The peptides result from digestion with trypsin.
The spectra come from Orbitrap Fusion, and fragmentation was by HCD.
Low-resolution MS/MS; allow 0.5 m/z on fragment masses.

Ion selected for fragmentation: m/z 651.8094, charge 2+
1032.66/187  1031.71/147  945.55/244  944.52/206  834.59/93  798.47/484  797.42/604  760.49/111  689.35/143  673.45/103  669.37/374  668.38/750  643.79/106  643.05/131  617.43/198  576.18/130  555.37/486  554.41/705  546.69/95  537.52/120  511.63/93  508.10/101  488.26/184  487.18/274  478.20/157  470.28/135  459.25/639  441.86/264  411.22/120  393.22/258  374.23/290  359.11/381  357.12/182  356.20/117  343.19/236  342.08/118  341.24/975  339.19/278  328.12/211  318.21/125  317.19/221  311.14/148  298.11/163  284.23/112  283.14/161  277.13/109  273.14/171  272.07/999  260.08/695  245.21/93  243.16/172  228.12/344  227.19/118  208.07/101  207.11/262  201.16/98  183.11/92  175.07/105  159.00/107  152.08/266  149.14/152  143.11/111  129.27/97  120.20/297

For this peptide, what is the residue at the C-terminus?
The residue is arginine (R).

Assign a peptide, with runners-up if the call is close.
1) (carb)-DLSFENPNAPR	0.85

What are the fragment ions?
175.07 y1
343.19 y3
554.41 y5
668.38 y6
797.42 y7
944.52 y8
159.00 b1
359.11 b3
341.24 b3-H2O
478.20 a4
272.07 b2 or y2
643.05 parent-H2O²⁺
120.20 immonium F
669.37 y6 iso1

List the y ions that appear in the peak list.
y1, y3, y5, y6, y7 and y8.